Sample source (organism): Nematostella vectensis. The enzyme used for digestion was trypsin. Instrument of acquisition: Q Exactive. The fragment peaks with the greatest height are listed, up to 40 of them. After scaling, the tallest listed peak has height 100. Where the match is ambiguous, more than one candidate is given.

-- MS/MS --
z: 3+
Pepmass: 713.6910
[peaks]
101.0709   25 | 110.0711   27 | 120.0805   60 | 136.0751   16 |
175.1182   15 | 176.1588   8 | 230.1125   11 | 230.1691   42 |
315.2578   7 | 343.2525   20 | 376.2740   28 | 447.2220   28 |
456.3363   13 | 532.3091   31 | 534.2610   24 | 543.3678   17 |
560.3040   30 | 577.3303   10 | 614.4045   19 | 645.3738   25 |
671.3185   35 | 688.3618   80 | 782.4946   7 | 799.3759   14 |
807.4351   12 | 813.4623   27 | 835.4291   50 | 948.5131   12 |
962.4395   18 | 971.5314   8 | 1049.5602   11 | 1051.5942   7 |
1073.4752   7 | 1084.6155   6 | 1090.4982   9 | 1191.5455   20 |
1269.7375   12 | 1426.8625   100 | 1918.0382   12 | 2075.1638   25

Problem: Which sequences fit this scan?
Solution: (tmt)-GC(cam)IQFITQYQHSSGQR
Probability correct: 99%

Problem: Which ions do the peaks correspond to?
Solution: 175.12 [y1], 534.26 [y5], 671.32 [y6], 799.38 [y7], 962.44 [y8], 1090.50 [y9], 1191.55 [y10], 447.22 [b2], 560.30 [b3], 688.36 [b4], 835.43 [b5], 948.51 [b6], 1049.56 [b7], 1073.48 [y9-NH3], 532.31 [a3], 807.44 [a5], 230.11 [int. TQ], 101.07 [Q immonium], 110.07 [H immonium], 120.08 [F immonium], 136.08 [Y immonium], 230.17 [cleaved tag]

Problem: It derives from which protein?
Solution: Protein transport protein SEC23 (NEMVEDRAFT_v1g187740, A7SB00), residues 481 to 496.

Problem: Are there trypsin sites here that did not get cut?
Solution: The peptide contains none.

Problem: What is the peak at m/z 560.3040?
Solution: m/z 560.3040 corresponds to b3, i.e. the first 3 residues (GCI), charge 1+.

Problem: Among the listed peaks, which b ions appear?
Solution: b2, b3, b4, b5, b6 and b7.